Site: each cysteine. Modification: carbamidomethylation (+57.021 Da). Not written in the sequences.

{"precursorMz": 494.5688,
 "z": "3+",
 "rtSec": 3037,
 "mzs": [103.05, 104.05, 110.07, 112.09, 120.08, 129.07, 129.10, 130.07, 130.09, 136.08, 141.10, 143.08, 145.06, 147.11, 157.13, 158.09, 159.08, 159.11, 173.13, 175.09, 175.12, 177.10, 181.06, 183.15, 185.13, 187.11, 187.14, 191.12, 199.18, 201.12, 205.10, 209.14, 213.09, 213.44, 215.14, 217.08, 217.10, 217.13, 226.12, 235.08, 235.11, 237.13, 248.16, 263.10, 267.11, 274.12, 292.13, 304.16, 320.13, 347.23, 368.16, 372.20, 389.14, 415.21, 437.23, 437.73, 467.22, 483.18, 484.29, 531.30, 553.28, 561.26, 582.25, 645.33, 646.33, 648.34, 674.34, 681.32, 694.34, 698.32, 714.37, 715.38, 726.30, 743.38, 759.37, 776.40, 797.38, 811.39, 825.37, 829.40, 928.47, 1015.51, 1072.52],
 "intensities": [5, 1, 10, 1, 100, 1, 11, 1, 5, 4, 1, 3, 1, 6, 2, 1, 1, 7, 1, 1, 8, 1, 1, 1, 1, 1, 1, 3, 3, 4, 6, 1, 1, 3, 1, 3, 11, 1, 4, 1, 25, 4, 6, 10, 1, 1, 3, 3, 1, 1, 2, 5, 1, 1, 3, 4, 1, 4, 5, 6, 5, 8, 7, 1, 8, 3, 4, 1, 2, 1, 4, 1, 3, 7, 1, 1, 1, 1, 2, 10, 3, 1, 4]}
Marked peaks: immonium H (110.07) | immonium F (120.08) | y1-H2O+ (129.10) | y1-NH3+ (130.09) | internal-GS (145.06) | y1+ (147.11) | internal-SV-CO (159.11) | internal-VT-CO (173.13) | internal-FG-CO (177.10) | internal-SV (187.11) | internal-VT (201.12) | internal-FG (205.10) | internal-HV-CO (209.14) | internal-DT (217.08) | a2+ (235.11) | internal-HV (237.13) | y2+ (248.16) | b2+ (263.10) | internal-FGS-H2O (274.12) | internal-FGS (292.13) | internal-DFG (320.13) | y3+ (347.23) | internal-TEH (368.16) | y7++ (415.21) | internal-TEHV (467.22) | internal-DTEH (483.18) | y4+ (484.29) | y6+ (714.37) | y7-H2O+ (811.39) | y7+ (829.40) | y8+ (928.47) | y9+ (1015.51) | y10+ (1072.52)
Peptide candidates:
1) FDFGSVDTEHVTK - high
Calculated monoisotopic mass: 1480.6834 Da; Mass error: +0.8 ppm; Bonds covered: 10 of 12; Source protein: Vitellogenin domain-containing protein (DPMN_192633, A0A9D4BFA6); Species: Dreissena polymorpha; Observed mass: 1480.685 Da; Residues the ladder does not order: F1-D2, T8-E9

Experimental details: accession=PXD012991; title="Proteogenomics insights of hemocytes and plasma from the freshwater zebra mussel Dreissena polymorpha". This sample is of Dreissena polymorpha origin. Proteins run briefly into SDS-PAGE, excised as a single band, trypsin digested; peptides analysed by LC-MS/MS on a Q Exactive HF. Protease: trypsin.